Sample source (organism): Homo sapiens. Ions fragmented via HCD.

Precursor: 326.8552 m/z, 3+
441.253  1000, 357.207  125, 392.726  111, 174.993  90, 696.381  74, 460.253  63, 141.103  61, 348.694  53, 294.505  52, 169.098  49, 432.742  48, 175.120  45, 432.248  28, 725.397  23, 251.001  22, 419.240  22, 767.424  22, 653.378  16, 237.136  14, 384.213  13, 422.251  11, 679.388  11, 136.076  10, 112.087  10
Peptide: PPAPRPTSR (very strong)
Calculated mass: 977.5407 Da; Mass error: +3.2 ppm; Share of listed intensity explained: 89%; Protein: RNA-binding protein FXR2 (FXR2, P51116); Residues: 493-501; Organism: Homo sapiens; Order not fixed by the main ion series: P4-R5, P6-S8
Ions assigned: 112.087 imm(R-NH3); 141.103 internal PA-CO; 169.098 internal PA; 175.120 y1; 294.505 y8(3+); 348.694 y6-NH3(2+); 357.207 y6(2+); 384.213 y7-NH3(2+); 392.726 y7(2+); 422.251 internal PAPR; 432.248 y8-H2O(2+); 432.742 y8-NH3(2+); 441.253 y8(2+); 460.253 y4; 696.381 y6-NH3; 767.424 y7-NH3